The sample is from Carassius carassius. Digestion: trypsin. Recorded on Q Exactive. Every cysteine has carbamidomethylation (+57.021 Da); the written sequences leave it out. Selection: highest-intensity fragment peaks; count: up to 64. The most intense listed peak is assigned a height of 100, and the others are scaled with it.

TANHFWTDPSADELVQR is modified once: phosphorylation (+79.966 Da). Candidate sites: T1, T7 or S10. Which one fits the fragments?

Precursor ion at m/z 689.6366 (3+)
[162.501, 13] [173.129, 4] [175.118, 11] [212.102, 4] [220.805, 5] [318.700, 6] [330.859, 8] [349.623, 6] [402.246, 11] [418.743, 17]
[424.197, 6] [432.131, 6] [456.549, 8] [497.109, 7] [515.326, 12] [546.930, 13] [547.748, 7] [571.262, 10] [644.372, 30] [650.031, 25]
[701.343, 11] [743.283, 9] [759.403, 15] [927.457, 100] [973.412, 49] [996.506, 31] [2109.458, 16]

The signal assigned to y9(2+) at 547.748 and b8 at 973.412 is compatible with S10 and not with T7. With the modification on S10 there is a fit to y9(2+) at 547.748, b5 at 571.262 and b8 at 973.412; with it on T1 there is not. The modification is placed on S10, which gives TANHFWTDPS[Phospho]ADELVQR.

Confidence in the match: very strong, 99%
Explained peaks:
ion	m/z
y1	175.118
y3	402.246
b4	424.197
y4	515.326
y9(2+)	547.748
b5	571.262
y5	644.372
y6	759.403
b8	973.412
y9-H3PO4	996.506